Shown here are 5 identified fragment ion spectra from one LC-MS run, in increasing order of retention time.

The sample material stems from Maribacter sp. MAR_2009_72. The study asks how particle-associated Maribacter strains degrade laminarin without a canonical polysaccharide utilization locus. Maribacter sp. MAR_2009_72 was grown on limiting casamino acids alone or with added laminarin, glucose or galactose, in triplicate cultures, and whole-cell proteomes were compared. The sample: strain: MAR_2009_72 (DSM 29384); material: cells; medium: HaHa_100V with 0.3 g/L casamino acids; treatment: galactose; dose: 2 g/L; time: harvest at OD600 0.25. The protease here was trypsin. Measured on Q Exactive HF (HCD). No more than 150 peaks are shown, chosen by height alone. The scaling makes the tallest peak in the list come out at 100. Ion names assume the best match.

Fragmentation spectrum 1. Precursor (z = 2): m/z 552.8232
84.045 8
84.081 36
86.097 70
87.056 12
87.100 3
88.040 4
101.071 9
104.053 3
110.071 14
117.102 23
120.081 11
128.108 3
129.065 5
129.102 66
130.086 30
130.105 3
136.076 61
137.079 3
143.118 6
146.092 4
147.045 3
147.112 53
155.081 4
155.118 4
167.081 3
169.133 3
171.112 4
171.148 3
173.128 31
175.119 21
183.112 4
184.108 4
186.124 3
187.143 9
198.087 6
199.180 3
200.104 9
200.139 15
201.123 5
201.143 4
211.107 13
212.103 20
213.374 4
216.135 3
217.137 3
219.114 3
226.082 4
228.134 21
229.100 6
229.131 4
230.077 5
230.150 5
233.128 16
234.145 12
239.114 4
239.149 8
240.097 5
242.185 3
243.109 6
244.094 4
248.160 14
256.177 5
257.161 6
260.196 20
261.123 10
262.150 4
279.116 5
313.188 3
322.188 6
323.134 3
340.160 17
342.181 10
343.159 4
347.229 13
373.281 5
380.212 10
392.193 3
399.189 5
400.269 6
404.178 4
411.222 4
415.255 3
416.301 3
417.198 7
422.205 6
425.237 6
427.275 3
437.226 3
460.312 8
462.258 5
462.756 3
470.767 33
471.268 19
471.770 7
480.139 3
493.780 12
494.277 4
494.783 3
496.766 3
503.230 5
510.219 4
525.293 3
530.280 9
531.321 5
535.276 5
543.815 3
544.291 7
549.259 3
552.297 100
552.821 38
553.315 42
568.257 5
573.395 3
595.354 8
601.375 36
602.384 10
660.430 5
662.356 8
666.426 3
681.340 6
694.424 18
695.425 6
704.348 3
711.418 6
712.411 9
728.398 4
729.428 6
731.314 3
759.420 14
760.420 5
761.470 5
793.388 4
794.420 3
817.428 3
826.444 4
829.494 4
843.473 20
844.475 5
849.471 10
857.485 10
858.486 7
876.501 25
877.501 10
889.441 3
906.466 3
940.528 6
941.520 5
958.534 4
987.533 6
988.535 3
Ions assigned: imm Q-NH3 84.045, imm K-NH3 84.081, imm L/I 86.097, imm L/I 13C 87.100, imm D 88.040, imm Q 101.071, y1-H2O 129.102, y1-NH3 130.086, y1-H2O 13C 130.105, y1 147.112, a2 200.139, a2 13C 201.143, b2-NH3 211.107, y2-H2O 216.135, b2 228.134, y2 234.145, b3 343.159, y3 347.229, int. TSLI 415.255, int. DTSL 417.198, y4 460.312, y9-H2O++ 493.780, y9-H2O++ 13C 494.277, y9-H2O++ 13C2 494.783, y5 573.395, y6 660.430, y7 761.470, y8 876.501, y8 13C 877.501, y9-NH3 987.533, y9-NH3 13C 988.535
What it could be:
1. VQDTSLIISK at M+1 (high, 99%)

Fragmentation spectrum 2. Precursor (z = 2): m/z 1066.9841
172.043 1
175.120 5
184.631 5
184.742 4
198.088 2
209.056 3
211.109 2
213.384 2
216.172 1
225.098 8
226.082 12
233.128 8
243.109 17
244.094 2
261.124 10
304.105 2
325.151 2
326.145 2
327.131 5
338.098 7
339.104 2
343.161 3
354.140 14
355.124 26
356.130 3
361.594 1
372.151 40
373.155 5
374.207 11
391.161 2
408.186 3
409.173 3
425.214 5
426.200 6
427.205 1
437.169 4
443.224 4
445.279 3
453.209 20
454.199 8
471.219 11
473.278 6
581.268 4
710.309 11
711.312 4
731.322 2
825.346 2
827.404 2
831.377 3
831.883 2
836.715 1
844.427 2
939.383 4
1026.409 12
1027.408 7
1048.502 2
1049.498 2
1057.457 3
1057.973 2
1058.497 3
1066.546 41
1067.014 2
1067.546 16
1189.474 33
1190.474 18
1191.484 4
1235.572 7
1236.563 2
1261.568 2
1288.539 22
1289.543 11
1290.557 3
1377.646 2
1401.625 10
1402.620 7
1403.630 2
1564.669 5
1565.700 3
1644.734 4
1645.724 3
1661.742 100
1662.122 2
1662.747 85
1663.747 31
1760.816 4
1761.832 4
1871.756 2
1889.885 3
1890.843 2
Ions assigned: y1 175.120, b2-H2O 225.098, b2-NH3 226.082, int. PY-CO 233.128, b2 243.109, int. NE 244.094, int. PY 261.124, int. NEV-H2O 325.151, int. NEV 343.161, b3-H2O 354.140, b3-NH3 355.124, b3-NH3 13C 356.130, b3 372.151, b3 13C 373.155, int. PYL 374.207, a4 443.224, b4-H2O 453.209, b4-NH3 454.199, b4 471.219, int. VPYL 473.278, y4 581.268, y5 710.309, y5 13C 711.312, y6 825.346, b7-NH3 827.404, y13++ 831.377, y13++ 13C 831.883, b7 844.427, y7 939.383, y8 1026.409, y8 13C 1027.408, p-NH3++ 1057.973, y9 1189.474, y9 13C 1190.474, y9 13C2 1191.484, y10 1288.539, y10 13C 1289.543, y10 13C2 1290.557, y11 1401.625, y11 13C 1402.620, y11 13C2 1403.630, y12 1564.669, y13-NH3 1644.734, y13-NH3 13C 1645.724, y13 1661.742, y13 13C 1662.747, y13 13C2 1663.747, y14 1760.816, y14 13C 1761.832
What it could be:
1. QNEVPYLVYSNDEYNER at M+1 (high, 99%)

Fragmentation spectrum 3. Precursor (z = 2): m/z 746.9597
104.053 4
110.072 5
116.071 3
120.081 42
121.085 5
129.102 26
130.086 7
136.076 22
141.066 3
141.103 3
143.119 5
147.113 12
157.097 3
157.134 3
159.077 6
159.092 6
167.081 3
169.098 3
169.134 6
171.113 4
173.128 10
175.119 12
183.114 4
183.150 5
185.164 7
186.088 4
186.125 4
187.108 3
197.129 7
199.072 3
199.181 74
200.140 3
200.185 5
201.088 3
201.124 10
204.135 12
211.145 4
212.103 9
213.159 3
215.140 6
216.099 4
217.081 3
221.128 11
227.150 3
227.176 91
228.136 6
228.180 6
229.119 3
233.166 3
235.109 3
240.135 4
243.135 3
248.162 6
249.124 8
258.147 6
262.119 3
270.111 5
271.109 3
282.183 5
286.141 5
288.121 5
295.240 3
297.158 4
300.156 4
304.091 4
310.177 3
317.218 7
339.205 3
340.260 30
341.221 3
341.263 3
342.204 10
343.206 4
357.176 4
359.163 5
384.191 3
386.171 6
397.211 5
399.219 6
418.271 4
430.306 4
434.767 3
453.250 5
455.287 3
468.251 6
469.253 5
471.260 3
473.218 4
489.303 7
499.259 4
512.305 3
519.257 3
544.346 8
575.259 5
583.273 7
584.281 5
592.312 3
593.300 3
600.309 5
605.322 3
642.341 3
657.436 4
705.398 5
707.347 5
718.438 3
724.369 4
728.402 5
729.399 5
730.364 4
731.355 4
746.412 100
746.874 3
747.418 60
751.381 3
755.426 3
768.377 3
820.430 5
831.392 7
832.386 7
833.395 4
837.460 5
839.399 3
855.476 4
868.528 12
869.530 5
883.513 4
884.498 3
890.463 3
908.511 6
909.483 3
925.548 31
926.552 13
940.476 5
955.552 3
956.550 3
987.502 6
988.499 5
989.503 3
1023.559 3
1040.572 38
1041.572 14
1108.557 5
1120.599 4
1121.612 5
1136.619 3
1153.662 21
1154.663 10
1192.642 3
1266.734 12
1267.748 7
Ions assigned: y1-H2O 129.102, y1-NH3 130.086, int. LG-CO 143.119, y1 147.113, int. LG 171.113, y2-H2O 186.125, y2-NH3 187.108, a2 199.181, int. NL-CO 200.140, a2 13C 200.185, int. IN(deam)-CO 201.124, y2 204.135, int. PN 212.103, b2 227.176, int. NL 228.136, b2 13C 228.180, int. IN(deam) 229.119, int. N(deam)GP 270.111, int. IN(deam)G 286.141, y3 317.218, b3 340.260, int. LNL 341.221, b3 13C 341.263, int. IIN(deam) 342.204, int. IIN(deam) 13C 343.206, y4 430.306, y8++ 434.767, int. IIIN(deam) 455.287, y5 544.346, y6 657.436, y8 868.528, y8 13C 869.530, y9-NH3 908.511, y9 925.548, y9 13C 926.552, y10-NH3 1023.559, y10 1040.572, y10 13C 1041.572, y11 1153.662, y11 13C 1154.663, y12 1266.734, y12 13C 1267.748
What it could be:
1. IIIIN(deam)GPNLNLLGK (high, 99%)

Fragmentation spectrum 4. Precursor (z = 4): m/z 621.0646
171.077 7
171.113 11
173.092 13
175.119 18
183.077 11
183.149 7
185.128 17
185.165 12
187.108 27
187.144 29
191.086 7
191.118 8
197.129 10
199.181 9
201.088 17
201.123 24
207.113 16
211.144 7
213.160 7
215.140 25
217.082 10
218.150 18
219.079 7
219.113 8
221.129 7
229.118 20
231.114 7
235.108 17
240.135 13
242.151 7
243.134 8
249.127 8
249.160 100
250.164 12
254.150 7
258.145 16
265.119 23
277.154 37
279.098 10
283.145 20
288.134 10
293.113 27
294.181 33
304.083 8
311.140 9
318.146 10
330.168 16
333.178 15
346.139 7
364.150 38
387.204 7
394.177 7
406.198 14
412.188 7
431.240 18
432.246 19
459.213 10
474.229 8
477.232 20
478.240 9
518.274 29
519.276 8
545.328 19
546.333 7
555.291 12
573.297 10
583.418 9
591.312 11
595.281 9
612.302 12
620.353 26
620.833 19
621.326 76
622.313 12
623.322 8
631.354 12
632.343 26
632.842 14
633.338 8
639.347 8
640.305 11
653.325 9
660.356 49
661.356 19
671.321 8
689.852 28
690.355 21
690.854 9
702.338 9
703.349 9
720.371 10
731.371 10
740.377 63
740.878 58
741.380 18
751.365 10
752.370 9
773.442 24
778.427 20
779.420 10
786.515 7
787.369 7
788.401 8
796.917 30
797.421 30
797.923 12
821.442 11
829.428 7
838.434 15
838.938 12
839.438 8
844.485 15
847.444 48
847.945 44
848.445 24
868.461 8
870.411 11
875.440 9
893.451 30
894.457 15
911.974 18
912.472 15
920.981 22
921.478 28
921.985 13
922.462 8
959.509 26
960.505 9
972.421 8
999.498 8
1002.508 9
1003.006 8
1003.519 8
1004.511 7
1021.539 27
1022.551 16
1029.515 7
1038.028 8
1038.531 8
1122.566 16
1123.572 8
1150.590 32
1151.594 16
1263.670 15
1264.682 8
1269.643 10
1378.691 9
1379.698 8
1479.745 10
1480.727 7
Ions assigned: int. EA-CO 173.092, int. EA-H2O 183.077, int. TL-CO 187.144, int. TL-H2O 197.129, int. EA 201.088, int. LS 201.123, int. AY-CO 207.113, int. TL 215.140, int. TD 217.082, int. DI 229.118, int. AY 235.108, int. EK-H2O 240.135, int. IE 243.134, a2 249.160, a2 13C 250.164, int. EK 258.145, int. YE-CO 265.119, b2 277.154, int. YF-CO 283.145, int. YE 293.113, y2 294.181, int. YF 311.140, int. LTD 330.168, int. YEA-H2O 346.139, int. YEA 364.150, int. YFT-H2O 394.177, b3 406.198, int. YFT 412.188, y3 431.240, b4 477.232, b4 13C 478.240, y4 518.274, y4 13C 519.276, a5 612.302, y5 631.354, y10++ 632.343, y10++ 13C 632.842, y10++ 13C2 633.338, b5 640.305, y11++ 689.852, y11++ 13C 690.355, y11++ 13C2 690.854, y12-H2O++ 731.371, y12++ 740.377, y12++ 13C 740.878, y12++ 13C2 741.380, y6 778.427, b6 787.369, y13-NH3++ 788.401, y13++ 796.917, y13++ 13C 797.421, y13++ 13C2 797.923, y14-H2O++ 838.434, y14-H2O++ 13C 838.938, y14-H2O++ 13C2 839.438, y14++ 847.444, y14++ 13C 847.945, y14++ 13C2 848.445, b7-H2O 870.411, y7-H2O 875.440, y7 893.451, y7 13C 894.457, y15-H2O++ 911.974, y15-H2O++ 13C 912.472, y15++ 920.981, y15++ 13C 921.478, y15++ 13C2 921.985, y16++ 1002.508, y16++ 13C 1003.006, y8 1021.539, y8 13C 1022.551, y17-NH3++ 1029.515, y17++ 1038.028, y17++ 13C 1038.531, y9 1150.590, y9 13C 1151.594, y10 1263.670, y10 13C 1264.682, y11 1378.691, y11 13C 1379.698, y12 1479.745
What it could be:
1. LYEAYFTLTDIEKDFLSHFK at M+1 (high, 99%)

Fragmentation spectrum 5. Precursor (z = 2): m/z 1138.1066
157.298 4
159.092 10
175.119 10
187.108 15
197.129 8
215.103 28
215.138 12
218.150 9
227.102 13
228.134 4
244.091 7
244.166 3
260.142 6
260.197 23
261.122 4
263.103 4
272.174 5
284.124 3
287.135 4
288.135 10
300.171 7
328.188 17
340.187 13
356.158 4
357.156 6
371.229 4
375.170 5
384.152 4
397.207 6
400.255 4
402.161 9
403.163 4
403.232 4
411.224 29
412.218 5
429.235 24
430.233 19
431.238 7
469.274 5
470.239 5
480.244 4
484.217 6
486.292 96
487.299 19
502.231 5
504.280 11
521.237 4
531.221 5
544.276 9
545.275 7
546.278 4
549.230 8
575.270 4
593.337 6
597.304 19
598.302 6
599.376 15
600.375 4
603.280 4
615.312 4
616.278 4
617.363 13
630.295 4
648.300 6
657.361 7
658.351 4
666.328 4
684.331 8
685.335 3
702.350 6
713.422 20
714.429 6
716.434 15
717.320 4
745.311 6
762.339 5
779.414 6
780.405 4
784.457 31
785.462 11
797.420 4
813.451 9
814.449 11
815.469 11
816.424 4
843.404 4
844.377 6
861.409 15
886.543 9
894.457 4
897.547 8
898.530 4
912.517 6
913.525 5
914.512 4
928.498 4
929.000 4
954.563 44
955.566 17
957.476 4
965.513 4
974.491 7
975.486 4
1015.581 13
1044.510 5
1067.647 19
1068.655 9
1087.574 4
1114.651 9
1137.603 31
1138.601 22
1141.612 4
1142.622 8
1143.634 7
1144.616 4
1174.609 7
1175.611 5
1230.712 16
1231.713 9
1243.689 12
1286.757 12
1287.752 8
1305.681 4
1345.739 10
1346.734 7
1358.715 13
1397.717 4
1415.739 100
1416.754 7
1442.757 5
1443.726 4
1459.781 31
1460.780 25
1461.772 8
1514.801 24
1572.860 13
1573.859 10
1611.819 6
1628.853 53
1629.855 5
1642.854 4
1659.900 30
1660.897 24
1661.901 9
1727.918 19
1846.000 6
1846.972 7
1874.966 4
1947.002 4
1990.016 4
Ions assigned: imm W 159.092, a2 187.108, int. IT-H2O 197.129, b2 215.103, int. IT 215.138, int. PE 227.102, int. IN 228.134, int. TW-CO 260.142, y2 260.197, int. TW 288.135, b3 328.188, int. LPE 340.187, y3-H2O 371.229, b4-H2O 411.224, b4 429.235, y4 486.292, y4 13C 487.299, b5-H2O 597.304, b5-H2O 13C 598.302, y5 599.376, y5 13C 600.375, b5 615.312, b6-H2O 684.331, b6-H2O 13C 685.335, b6 702.350, y6 713.422, y6 13C 714.429, y7 784.457, y7 13C 785.462, b7-H2O 797.420, y8 897.547, y9 954.563, y9 13C 955.566, y17-NH3++ 965.513, b9 1044.510, y10 1067.647, y10 13C 1068.655, p++ 1137.603, y11 1230.712, y11 13C 1231.713, y12 1345.739, y12 13C 1346.734, y13-NH3 1442.757, y13 1459.781, y13 13C 1460.780, y13 13C2 1461.772, y14 1572.860, y14 13C 1573.859, y15 1659.900, y15 13C 1660.897, y15 13C2 1661.901
What it could be:
1. DVITWSINDYLGLANLPEIK at M+1 (high, 99%)